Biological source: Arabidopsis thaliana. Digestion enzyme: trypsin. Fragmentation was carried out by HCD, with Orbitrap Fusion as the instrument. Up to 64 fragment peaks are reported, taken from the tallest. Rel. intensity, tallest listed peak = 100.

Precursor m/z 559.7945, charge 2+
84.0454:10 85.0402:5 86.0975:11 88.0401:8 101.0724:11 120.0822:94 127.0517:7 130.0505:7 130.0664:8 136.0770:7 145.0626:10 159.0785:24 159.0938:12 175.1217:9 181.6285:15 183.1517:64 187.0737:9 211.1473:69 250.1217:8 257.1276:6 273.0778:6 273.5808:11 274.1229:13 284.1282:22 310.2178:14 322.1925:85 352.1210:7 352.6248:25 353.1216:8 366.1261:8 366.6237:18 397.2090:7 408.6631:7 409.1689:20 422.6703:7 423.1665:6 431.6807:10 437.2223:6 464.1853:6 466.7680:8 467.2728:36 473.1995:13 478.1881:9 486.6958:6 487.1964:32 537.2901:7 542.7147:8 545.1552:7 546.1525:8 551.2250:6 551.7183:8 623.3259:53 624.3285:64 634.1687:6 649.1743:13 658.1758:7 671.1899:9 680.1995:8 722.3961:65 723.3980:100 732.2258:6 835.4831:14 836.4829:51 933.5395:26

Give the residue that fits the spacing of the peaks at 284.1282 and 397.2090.
Observed difference: 113.0808. Matching residue: leucine or isoleucine (L/I). Residue mass: 113.0841.

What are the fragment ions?
* 175.1217 = y1
* 322.1925 = y2
* 437.2223 = y3
* 623.3259 = y5
* 722.3961 = y6
* 835.4831 = y7
* 466.7680 = y8 2+
* 187.0737 = b2
* 284.1282 = b3
* 397.2090 = b4
* 88.0401 = a1
* 159.0785 = a2
* 310.2178 = PLV internal
* 86.0975 = L/I immonium
* 120.0822 = F immonium

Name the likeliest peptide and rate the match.
* DAPLVSVDFR, probability 99%

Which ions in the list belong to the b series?
b2, b3 and b4.